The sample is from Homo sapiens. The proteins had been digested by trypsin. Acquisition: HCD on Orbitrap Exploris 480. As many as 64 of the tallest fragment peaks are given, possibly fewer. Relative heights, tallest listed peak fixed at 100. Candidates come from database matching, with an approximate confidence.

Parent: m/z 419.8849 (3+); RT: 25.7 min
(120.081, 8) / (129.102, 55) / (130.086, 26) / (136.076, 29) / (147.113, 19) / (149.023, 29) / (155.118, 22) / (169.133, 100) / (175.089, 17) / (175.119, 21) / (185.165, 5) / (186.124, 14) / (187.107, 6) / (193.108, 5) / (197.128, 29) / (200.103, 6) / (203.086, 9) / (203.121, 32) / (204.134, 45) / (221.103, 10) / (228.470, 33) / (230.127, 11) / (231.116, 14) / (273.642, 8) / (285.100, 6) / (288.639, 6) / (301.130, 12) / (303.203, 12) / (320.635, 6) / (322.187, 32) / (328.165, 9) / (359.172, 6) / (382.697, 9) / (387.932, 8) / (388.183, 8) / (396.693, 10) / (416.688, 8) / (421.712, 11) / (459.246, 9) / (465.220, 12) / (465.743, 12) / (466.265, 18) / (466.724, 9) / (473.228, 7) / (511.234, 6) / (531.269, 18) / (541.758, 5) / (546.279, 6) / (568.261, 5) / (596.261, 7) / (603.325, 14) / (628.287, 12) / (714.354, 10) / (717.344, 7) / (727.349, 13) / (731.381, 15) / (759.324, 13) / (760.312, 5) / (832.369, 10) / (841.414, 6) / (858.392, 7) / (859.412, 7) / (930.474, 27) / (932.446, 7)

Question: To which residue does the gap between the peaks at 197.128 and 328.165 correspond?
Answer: Measured gap 131.037 versus residue mass 131.040: a match to methionine (M).

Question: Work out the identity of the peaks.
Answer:
| m/z | ion |
|---|---|
| 147.11 | y1 |
| 204.13 | y2 |
| 303.20 | y3 |
| 466.27 | y4 |
| 603.33 | y5 |
| 731.38 | y6 |
| 930.47 | y8 |
| 465.74 | y8++ |
| 531.27 | y9++ |
| 197.13 | b2 |
| 328.17 | b3 |
| 396.69 | b7++ |
| 129.10 | y1-H2O |
| 130.09 | y1-NH3 |
| 186.12 | y2-H2O |
| 187.11 | y2-NH3 |
| 714.35 | y6-NH3 |
| 421.71 | y7-NH3++ |
| 388.18 | b7-NH3++ |
| 169.13 | a2 |
| 175.09 | internal MA-CO |
| 200.10 | internal AQ |
| 203.09 | internal MA |
| 203.12 | internal VM-CO |
| 231.12 | internal VM |
| 301.13 | internal HY |
| 465.22 | internal AQQH |
| 136.08 | immonium Y |

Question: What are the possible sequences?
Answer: PVMAQQHYVGK, 99%

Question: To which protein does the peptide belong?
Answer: Zinc finger protein 346 (ZNF346, Q9UL40), residues 197 to 207.